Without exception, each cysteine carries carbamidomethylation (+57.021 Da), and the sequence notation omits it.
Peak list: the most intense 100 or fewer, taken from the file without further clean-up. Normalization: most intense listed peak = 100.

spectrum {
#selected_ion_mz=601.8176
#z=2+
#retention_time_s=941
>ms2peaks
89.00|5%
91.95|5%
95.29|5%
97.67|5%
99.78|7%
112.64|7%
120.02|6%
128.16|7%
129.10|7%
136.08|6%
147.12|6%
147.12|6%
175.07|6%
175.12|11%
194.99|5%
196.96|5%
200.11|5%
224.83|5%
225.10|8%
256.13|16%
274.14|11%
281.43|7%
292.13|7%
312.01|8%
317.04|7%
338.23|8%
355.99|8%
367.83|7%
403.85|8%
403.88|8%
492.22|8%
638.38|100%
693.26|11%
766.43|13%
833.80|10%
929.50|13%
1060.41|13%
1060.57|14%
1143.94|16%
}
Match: SSVYQPTHKR
Confidence: 99%
Competing matches: none found
Molecular formula: C52H83N17O16; Theoretical neutral mass: 1201.6204 Da; Error: +0.2 ppm; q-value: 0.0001; Protein: phospholipase A2 (A0A5K4FAR8); Position in protein: 872-881; Neutral mass: 1201.621 Da
Peaks accounted for: 175.12 -> y1, 638.38 -> y5, 766.43 -> y6, 929.50 -> y7, 175.07 -> b2, 274.14 -> b3, 256.13 -> b3-18, 292.13 -> internal YQ, 136.08 -> imm Y

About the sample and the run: The origin of the sample is Schistosoma mansoni. Recorded for this sample: material: esophageal fragment; time: adult, 45 days after mouse infection. The proteins underwent trypsin digestion.